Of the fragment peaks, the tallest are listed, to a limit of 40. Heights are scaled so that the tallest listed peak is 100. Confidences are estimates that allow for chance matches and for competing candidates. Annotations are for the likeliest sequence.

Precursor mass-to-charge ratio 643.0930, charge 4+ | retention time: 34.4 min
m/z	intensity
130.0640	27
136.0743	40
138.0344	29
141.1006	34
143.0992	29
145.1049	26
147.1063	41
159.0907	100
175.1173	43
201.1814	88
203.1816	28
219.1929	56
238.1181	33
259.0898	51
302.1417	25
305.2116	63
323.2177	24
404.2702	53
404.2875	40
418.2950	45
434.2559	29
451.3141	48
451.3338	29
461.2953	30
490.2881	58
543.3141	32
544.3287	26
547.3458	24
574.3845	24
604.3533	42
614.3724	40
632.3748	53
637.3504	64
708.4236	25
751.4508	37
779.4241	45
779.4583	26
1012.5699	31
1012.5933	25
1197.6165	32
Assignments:
- 175.12: y1 +R
- 543.31: y5
- 614.37: y6 +A
- 1012.57: y10
- 404.29: b1 +[iTRAQ8plex]-V
- 461.30: b2 +G
- 632.37: b4 +GN
- 779.42: b5 +F
- 1197.62: y12-NH3
- 305.21: intact tag
Peptide call: [iTRAQ8plex]-VGGNFPVPEGPTTPGPFAPGLTR
Assignment confidence: 0.90
Formula: C111[13C]7H181N30[15N]O33; Calculated monoisotopic mass: 2568.3643 Da; Mass error: -8.3 ppm; Explained intensity: 26%; Cleavages seen: 8 of 22; Neutral mass: 2568.343 Da; Residues whose order the peaks leave open: G3-N4, P6-T13, P14-F17, P19-T22

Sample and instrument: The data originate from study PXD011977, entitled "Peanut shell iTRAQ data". Species sampled: Arachis hypogaea. Sample details: run type: fraction series; material: shell; extract: high-pH reversed-phase peptide fraction; itraq channels: mixed treatment conditions. Enzyme used for proteolysis: trypsin. For these measurements the instrument was TripleTOF 5600.